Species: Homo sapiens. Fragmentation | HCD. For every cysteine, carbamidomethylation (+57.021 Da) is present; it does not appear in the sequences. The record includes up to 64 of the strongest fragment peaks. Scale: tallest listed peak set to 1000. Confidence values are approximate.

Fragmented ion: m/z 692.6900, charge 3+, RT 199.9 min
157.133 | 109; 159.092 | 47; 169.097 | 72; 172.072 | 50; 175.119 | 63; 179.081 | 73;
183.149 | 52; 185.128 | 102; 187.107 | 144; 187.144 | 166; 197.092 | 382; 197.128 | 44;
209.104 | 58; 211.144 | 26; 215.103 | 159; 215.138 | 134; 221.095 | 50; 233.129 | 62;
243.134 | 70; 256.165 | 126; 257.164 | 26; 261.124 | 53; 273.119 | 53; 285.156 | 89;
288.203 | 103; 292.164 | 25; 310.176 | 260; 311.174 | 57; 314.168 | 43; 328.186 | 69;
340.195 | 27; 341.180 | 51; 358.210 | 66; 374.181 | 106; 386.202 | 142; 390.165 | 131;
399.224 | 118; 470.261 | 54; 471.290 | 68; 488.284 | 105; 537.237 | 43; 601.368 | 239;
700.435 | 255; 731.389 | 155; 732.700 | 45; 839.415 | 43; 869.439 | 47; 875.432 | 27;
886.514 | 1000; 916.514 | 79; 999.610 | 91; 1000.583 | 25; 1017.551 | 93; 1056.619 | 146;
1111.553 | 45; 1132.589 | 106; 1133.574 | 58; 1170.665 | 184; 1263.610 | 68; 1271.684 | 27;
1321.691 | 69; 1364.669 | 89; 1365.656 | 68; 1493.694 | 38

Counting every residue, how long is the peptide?
Residues: 19.

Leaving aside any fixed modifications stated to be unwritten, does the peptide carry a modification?
Yes. What should be reported: acetylation on the N-terminus.

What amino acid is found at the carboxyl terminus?
Phenylalanine, F.

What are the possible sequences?
(ac)-ATLAALETMDTGKPFLHAF (confident)

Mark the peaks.
b2-H2O 197.09
b3-H2O 310.18
b2 215.10
y6 731.39
a2 187.11
LAA internal 256.17
b4 399.22
y3 374.18
y10 1132.59
y9 1017.55
y12 1364.67
y8 916.51
b3 328.19
y11 1263.61
PFL internal 358.21
b5 470.26
y15++ 839.42
y13 1493.69
Further peaks fit a co-eluting peptide: LTNGIWVLAELR (2+), giving y1 175.12, b2 215.14, y2 288.20, b4 386.20, y4 488.28, y5 601.37, y6 700.44, y7 886.51, y9 1056.62, y10 1170.67